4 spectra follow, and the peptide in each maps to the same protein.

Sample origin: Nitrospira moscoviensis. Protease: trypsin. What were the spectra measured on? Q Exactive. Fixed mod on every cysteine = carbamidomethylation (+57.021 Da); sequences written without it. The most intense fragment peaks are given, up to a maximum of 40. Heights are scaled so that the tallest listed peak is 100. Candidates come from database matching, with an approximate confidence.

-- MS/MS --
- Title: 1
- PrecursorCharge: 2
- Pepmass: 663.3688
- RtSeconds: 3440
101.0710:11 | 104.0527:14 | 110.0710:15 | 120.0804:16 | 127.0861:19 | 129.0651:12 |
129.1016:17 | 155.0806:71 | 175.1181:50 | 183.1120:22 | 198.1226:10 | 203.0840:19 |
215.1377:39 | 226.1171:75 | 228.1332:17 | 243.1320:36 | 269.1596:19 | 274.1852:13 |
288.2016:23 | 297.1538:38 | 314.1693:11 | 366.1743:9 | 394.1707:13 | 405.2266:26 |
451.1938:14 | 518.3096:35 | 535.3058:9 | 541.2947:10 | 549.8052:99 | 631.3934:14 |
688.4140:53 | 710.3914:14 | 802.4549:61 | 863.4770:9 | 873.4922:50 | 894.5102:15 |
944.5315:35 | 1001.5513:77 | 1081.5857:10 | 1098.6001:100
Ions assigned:
175.1181: y1 +R
274.1852: y2 +V
405.2266: y3 +M
518.3096: y4 +I
631.3934: y5 +L
688.4140: y6 +G
802.4549: y7 +N
873.4922: y8 +A
944.5315: y9 +A
1001.5513: y10 +G
1098.6001: y11 +P
549.8052: y11++
129.0651: b2 +GA
228.1332: b3 +V
1081.5857: y11-NH3
541.2947: y11-NH3++
101.0710: a2
127.0861: int. PG-CO
155.0806: int. PG
226.1171: int. PGA
297.1538: int. PGAA
104.0527: M immonium
Peptide call: GAVPGAANGLIMVR - 0.99

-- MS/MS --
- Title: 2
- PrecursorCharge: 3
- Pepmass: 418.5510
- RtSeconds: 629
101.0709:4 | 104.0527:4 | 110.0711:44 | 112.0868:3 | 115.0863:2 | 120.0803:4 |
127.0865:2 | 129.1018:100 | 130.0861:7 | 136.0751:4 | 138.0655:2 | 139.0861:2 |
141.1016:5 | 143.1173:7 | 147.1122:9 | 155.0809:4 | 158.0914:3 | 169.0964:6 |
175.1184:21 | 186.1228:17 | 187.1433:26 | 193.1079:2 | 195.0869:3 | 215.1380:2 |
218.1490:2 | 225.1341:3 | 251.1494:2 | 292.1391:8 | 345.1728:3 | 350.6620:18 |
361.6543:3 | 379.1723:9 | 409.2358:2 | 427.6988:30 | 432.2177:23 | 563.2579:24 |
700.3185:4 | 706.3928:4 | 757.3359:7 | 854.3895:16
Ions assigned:
175.1184: y1 +R
432.2177: y4 +GAE
563.2579: y5 +M
700.3185: y6 +H
350.6620: y6++
757.3359: y7 +G
379.1723: y7++
854.3895: y8 +P
427.6988: y8++
186.1228: b2 +GK
158.0914: y1-NH3
169.0964: b2-NH3
127.0865: int. PG-CO
155.0809: int. PG
187.1433: int. TL-CO
195.0869: int. GH
215.1380: int. TL
292.1391: int. PGH
104.0527: M immonium
110.0711: H immonium
112.0868: R-NH3 immonium
Peptide call: GKTLPGHMGAER - 0.99

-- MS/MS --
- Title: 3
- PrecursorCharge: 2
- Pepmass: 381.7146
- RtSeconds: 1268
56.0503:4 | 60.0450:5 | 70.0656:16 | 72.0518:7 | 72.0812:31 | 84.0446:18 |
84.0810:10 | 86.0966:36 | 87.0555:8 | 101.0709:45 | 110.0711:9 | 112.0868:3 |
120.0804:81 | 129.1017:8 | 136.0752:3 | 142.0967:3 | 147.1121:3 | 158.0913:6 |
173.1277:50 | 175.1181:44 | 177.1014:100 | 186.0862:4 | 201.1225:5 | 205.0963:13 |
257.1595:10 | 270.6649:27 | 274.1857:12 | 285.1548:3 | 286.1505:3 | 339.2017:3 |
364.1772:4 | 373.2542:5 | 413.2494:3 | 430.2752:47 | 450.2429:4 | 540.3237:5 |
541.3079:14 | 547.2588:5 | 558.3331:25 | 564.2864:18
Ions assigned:
175.1181: y1 +R
274.1857: y2 +V
373.2542: y3 +V
430.2752: y4 +G
558.3331: y5 +Q
205.0963: b2 +GF
158.0913: y1-NH3
257.1595: y2-NH3
413.2494: y4-NH3
541.3079: y5-NH3
177.1014: a2
186.0862: int. QG
285.1548: int. QGV
72.0812: V immonium
84.0446: Q-NH3 immonium
101.0709: Q immonium
112.0868: R-NH3 immonium
120.0804: F immonium
Peptide call: GFQGVVR - 0.99

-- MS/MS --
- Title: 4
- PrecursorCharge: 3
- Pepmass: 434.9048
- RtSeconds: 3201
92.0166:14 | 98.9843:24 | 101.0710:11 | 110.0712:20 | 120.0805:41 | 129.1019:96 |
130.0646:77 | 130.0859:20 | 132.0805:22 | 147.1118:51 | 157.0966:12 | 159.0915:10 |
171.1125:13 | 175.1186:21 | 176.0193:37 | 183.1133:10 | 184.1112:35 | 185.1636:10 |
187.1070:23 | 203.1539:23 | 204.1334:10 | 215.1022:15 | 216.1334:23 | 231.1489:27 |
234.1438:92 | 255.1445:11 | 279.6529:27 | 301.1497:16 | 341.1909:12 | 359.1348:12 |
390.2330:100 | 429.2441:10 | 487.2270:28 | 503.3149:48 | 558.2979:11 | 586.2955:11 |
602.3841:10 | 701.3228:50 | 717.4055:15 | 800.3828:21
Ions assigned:
147.1118: y1 +K
234.1438: y2 +S
390.2330: y4 +GV
503.3149: y5 +I
602.3841: y6 +V
717.4055: y7 +D
301.1497: b3 +KGD
487.2270: b4 +W
586.2955: b5 +V
701.3228: b6 +D
800.3828: b7 +V
129.1019: y1-H2O
130.0859: y1-NH3
216.1334: y2-H2O
187.1070: y4-NH3++
558.2979: a5
157.0966: int. GV
171.1125: int. IG
215.1022: int. VD
359.1348: int. GDW
159.0915: W immonium
Peptide call: KGDWVDVIGVSK - 0.99

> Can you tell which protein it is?
Large ribosomal subunit protein uL3 (rplC, A0A0K2G9U3).

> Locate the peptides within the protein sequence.
KGDWVDVIGVSK (101-112), GFQGVVR (115-121), GKTLPGHMGAER (155-166), GAVPGAANGLIMVR (188-201).

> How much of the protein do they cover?
45 out of 206 residues (22%).